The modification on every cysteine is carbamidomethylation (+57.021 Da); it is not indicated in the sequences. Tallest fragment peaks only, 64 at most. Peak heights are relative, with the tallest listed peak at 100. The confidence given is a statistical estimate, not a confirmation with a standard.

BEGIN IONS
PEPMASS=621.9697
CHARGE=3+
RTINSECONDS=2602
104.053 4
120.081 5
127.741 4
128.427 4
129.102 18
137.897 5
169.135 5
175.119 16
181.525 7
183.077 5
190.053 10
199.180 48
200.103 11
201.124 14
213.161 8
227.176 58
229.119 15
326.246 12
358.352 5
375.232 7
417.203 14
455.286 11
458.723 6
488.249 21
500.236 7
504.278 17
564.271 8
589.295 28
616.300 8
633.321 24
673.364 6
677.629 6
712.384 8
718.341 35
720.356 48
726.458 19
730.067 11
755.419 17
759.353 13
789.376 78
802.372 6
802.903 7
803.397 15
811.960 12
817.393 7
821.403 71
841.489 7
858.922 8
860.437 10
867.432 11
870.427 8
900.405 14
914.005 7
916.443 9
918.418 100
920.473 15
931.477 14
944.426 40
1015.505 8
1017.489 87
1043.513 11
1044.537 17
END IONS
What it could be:
#1 MQDRLDGQVTSEELSR (confidence 99%)
Molecular formula: C74H126N24O30S | Calculated mass: 1862.8792 Da | Mass error: +4.3 ppm | Explained intensity: 29% | Cleavages seen: 9 of 15 | From protein: Trichohyalin (TGME49_225200, S8EXC3) | Protein positions: 403-418 | Taxon: Toxoplasma gondii | Precursor neutral mass: 1862.887 Da
Annotated peaks: 104.053 imm(M); 175.119 y1; 375.232 y3; 417.203 internal VTSE; 504.278 y4; 564.271 b10-NH3++; 616.300 b11++; 633.321 y5; 720.356 y6; 759.353 b6; 802.903 y14++; 803.397 y7-H2O; 821.403 y7; 920.473 y8; 944.426 b8; 1015.505 a9; 1043.513 b9
Another precursor seems to contribute: LLVEAETPTDR, charge 2, m/z 622.33; its peaks: 227.176 b2; 326.246 b3; 455.286 b4; 488.249 y4; 589.295 y5; 718.341 y6; 789.376 y7; 918.418 y8; 1017.489 y9

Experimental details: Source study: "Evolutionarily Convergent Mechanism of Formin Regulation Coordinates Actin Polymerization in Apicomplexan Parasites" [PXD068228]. Source organism: Toxoplasma gondii ME49. The study asks how formin 1 (FRM1) in Toxoplasma gondii is positioned at the parasite apex and regulated during the switch from intracellular replication to motility. Proteins bound to beads, likely co-purifying with FRM1, were identified by mass spectrometry; this revealed a complex with a protein methyltransferase. The protease here was trypsin. The experiment used Orbitrap Eclipse as its mass spectrometer.